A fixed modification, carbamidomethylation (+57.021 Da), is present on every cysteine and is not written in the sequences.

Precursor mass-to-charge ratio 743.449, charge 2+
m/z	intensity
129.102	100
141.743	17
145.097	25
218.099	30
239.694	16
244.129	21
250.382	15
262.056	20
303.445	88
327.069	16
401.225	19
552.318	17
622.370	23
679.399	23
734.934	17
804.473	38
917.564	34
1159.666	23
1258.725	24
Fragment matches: 804.47 y6+; 917.56 y7+; 1159.67 y9+; 1258.73 y10+; 679.40 y11++; 129.10 y1-H2O+; 552.32 b5-NH3+; 734.93 parent-NH3++
Peptide: KVVNQLFEKRPK
Posterior probability: 90%
Chemical formula: C68H116N20O17
Monoisotopic mass: 1484.8827 Da
Cleavages seen: 5 of 11
Measured neutral mass: 1484.883 Da
Order not shown by the fragments: N4-Q5, F7-K12

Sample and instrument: Source species: Drosophila virilis. Sample details: treatment: FLAG pull-down of MSL2vir-FLAG; extract: anti-FLAG affinity purification, on-bead tryptic digest. For digestion, trypsin was used. Instrument: Q Exactive HF; fragmentation: HCD.